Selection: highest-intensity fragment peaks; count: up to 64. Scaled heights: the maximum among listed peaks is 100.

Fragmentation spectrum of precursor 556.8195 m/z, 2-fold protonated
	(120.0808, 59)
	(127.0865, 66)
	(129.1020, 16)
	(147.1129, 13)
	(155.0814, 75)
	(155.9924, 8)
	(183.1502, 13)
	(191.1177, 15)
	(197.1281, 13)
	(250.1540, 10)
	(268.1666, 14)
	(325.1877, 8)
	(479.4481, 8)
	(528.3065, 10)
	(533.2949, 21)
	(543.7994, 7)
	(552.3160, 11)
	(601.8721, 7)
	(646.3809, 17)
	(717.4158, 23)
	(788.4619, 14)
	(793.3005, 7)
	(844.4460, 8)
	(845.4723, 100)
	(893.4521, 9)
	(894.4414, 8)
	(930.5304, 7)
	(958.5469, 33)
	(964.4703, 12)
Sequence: GPLGAALGTVEK
Confidence in the match: 0.99
Competing matches: none in contention
Mods: none; Monoisotopic mass: 1111.6237 Da; Precursor mass error: +0.6 ppm; Protein: Uncharacterized protein (RvY_02632-1, A0A1D1USG4); Protein positions: 219-230; Organism: Ramazzottius varieornatus; Residues the ladder does not order: G8-E11
What each peak is:
845.4723 → y9
155.0814 → b2
127.0865 → a2
958.5469 → y10
717.4158 → y7
533.2949 → y5
646.3809 → y6
129.1020 → y1-H2O
268.1666 → b3
788.4619 → y8
147.1129 → y1
528.3065 → y11++
250.1540 → b3-H2O
325.1877 → b4

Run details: The study covers Ramazzottius varieornatus and Hypsibius exemplaris. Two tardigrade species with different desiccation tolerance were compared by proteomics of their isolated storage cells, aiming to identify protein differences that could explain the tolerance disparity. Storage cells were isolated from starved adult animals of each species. Recorded for this sample: material: storage cells; treatment: starved 48 h. The proteins underwent trypsin digestion. Measured on Orbitrap Exploris 480 (HCD).